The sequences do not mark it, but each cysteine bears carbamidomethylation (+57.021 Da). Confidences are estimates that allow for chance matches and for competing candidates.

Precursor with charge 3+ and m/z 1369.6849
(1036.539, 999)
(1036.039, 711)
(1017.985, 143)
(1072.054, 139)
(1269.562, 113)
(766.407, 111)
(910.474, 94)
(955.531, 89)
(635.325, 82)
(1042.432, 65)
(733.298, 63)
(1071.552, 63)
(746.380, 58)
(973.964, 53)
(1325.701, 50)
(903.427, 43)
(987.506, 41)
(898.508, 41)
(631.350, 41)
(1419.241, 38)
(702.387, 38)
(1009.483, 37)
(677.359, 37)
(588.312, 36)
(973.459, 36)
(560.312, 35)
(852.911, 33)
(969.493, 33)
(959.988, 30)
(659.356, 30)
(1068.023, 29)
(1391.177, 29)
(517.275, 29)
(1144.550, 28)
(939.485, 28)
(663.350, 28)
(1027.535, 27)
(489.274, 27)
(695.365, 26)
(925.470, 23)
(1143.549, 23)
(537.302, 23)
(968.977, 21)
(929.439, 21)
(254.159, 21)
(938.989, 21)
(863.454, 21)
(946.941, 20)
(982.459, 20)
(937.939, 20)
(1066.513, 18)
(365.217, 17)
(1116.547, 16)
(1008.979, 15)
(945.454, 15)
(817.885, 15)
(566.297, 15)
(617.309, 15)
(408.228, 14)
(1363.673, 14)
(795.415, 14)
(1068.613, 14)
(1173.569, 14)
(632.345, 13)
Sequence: KPM[+15.9949]ASFVTTPVPPDFTSELVPSYDSATFVLENFSTLR
Est. probability: 60%
Not ruled out: VSLTDTGRFGVGMAILSLLLKPLSCCFVYHM[+15.9949]YRER as its M+1 isotope 15%; another sequence or form 25%
Measured neutral mass: 4106.033 Da
Peak labels (top candidate):
mz,ion
925.470,y16^2
973.964,y17^2
588.312,b11^2
1391.177,b26^2
1071.552,y19-17^2
1072.054,b20-18^2
1363.673,p-18^3

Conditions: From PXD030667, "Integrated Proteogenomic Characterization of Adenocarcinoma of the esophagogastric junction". The sample was obtained from Homo sapiens. The sample was digested using trypsin. The data come from autoflex.